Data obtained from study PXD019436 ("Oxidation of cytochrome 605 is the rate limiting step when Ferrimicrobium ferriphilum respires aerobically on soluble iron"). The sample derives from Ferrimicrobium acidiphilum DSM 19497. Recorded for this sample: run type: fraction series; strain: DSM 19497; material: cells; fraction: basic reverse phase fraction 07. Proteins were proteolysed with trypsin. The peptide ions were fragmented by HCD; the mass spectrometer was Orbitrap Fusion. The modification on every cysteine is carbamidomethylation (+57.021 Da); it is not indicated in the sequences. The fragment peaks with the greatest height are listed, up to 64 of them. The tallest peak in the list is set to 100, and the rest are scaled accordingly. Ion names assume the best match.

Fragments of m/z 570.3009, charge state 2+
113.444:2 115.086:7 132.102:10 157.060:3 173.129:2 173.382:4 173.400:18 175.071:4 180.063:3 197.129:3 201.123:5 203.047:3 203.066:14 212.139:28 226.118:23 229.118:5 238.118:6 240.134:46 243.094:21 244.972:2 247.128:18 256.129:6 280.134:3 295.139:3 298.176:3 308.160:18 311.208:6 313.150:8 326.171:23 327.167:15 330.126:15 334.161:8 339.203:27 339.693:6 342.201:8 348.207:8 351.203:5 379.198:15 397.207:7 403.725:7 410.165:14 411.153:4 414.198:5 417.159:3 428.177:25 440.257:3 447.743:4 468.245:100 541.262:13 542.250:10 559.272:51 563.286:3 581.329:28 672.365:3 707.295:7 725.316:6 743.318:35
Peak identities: nothing assigned
Peptide call: unidentified